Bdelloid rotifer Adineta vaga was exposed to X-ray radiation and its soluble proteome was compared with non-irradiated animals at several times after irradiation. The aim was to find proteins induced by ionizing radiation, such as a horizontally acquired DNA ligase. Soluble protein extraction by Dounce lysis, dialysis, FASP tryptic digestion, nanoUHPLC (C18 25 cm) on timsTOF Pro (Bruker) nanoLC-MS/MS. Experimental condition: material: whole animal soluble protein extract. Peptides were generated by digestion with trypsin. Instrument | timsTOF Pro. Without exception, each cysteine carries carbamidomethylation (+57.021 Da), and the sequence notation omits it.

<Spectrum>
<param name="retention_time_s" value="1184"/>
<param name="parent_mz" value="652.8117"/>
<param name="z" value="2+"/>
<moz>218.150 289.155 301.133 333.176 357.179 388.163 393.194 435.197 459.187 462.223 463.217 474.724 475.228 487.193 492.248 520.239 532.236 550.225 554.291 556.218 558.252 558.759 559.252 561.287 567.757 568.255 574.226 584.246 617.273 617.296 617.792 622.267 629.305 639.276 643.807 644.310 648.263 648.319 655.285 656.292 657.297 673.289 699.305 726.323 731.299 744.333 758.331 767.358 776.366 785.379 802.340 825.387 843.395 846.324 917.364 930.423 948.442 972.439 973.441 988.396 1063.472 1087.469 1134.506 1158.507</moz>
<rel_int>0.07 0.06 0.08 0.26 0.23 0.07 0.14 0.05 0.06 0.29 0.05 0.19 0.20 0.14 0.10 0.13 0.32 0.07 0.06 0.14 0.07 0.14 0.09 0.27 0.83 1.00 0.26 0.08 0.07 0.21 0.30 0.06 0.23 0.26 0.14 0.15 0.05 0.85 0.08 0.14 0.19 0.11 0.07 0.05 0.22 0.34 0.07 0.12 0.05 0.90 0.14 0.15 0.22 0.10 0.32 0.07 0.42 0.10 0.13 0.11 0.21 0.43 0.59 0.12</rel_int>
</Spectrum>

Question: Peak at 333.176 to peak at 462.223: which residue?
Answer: They sit 129.047 apart, and that matches glutamate (E) (residue mass 129.043).

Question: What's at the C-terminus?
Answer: Lysine [K].

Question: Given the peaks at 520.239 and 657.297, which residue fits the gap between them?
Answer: The difference is 137.058, which corresponds to histidine (H), residue mass 137.059.

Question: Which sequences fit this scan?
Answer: AVADYHSVEDAK 99%

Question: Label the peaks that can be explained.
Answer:
mz,ion
218.150,y2
333.176,y3
357.179,b4
388.163,YHS internal
393.194,y7++
462.223,y4
474.724,y8++
475.228,y8++ M+1
487.193,ADYH internal
492.248,a5
520.239,b5
532.236,y9++
561.287,y5
567.757,y10++
568.255,y10++ M+1
617.296,y11++
617.792,y11++ M+1
629.305,a6
643.807,parent-H2O++
644.310,parent-H2O++ M+1
648.319,y6
657.297,b6
726.323,b7-H2O
744.333,b7
785.379,y7
825.387,b8-H2O
843.395,b8
930.423,y8-H2O
948.442,y8
972.439,b9
1063.472,y9
1087.469,b10
1134.506,y10
1158.507,b11

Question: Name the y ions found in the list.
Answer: y2, y3, y4, y5, y6, y7, y8, y9, y10 and y11.

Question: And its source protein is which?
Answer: Peroxisomal multifunctional enzyme type 2 (EDS130_LOCUS2147, A0A813P1M9, Adineta ricciae), residues 67 to 78; it is shared, with other genes numbering 2.